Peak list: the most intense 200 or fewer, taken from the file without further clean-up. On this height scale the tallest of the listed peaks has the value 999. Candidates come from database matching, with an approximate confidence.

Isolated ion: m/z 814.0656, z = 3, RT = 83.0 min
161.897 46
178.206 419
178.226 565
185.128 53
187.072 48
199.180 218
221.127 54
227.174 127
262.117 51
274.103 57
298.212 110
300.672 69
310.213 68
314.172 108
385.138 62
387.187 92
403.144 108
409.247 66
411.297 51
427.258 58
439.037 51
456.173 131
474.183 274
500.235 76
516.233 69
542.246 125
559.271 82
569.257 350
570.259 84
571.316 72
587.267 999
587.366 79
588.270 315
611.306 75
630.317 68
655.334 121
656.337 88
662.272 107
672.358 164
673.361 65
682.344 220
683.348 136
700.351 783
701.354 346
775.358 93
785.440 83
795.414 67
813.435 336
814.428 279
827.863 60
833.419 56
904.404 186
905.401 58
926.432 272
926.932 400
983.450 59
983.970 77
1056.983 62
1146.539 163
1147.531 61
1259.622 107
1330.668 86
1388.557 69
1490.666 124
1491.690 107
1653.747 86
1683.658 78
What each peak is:
ion	m/z
y5	662.272
y6	775.358
y7	904.404
y8	1146.539
y9	1259.622
y9 2+	630.317
y10	1330.668
y11	1490.666
y12	1653.747
y14 2+	926.432
y15 2+	983.450
y16 2+	1056.983
b2	227.174
b13 2+	833.419
b3-H2O	310.213
b5-H2O	571.316
a2	199.180
y7 iso1	905.401
y14 2+ iso1	926.932
Candidate: LLTFNPTYC(cam)ALK(gg)ELNDEER (confidence 0.99)
Modified residues: carbamidomethylation on C9 and a diglycine remnant of ubiquitin on K12; Elemental formula: C106H166N28O36S; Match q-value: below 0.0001; Source protein: Ubiquitin conjugation factor E4 A (UBE4A, Q14139); Location: 457-475; Species: Homo sapiens; Observed mass: 2439.175 Da; Residues the ladder does not order: P6-T7, N15-R19

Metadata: Species of origin: Homo sapiens. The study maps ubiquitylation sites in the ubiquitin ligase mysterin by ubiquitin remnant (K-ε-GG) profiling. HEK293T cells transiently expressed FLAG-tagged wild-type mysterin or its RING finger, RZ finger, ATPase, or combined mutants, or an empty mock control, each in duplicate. Experimental condition: strain: HEK293T; material: cells; genotype: mysterin ATPase mutant (K2426A/K2775A) overexpression; extract: K-ε-GG ubiquitin remnant peptide enrichment. Digestion of the proteins employed trypsin. Fragmentation was carried out by HCD, with Orbitrap Fusion Lumos as the instrument.